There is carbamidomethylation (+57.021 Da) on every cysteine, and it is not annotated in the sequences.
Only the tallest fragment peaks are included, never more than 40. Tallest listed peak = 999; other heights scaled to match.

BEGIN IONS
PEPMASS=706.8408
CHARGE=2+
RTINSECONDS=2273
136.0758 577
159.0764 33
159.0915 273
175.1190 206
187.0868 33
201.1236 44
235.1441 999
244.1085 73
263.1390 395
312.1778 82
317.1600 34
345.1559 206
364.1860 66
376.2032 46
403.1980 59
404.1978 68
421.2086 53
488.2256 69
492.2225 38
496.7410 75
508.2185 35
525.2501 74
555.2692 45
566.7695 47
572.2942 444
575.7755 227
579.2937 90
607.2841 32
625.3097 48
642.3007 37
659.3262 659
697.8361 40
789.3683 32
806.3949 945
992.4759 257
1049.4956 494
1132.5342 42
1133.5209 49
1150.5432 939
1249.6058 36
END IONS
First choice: YVTGWFSPYHR
Posterior probability: 0.99
Other contenders: nothing close
Modified residues: none
Precursor mass error: -0.2 ppm
Explained intensity: 97%
Backbone bonds with an ion: 9 of 10
Precursor neutral mass: 1411.667 Da
Residues whose order the peaks leave open: P8-Y9
Peak annotations: y1 (175.1190), y2 (312.1778), y4 (572.2942), y5 (659.3262), y6 (806.3949), y7 (992.4759), y7(2+) (496.7410), y8 (1049.4956), y8(2+) (525.2501), y9 (1150.5432), y9(2+) (575.7755), y10 (1249.6058), y10(2+) (625.3097), b2 (263.1390), b3 (364.1860), b4 (421.2086), b5 (607.2841), y4-17 (555.2692), y5-17 (642.3007), y6-17 (789.3683), y7-17(2+) (488.2256), y9-18 (1132.5342), y9-17 (1133.5209), y9-18(2+) (566.7695), b4-18 (403.1980), a2 (235.1441), a5 (579.2937), precursor-18(2+) (697.8361), internal-TG (159.0764), internal-VT (201.1236), internal-GW (244.1085), internal-TGW (345.1559), internal-TGWF (492.2225), imm. Y (136.0758), imm. W (159.0915)

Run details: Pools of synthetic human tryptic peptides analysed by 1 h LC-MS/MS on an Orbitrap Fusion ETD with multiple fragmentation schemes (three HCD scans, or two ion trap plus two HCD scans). Sample conditions: run type: standard. Fragment ions were generated by HCD. The sample consists of synthetic peptides.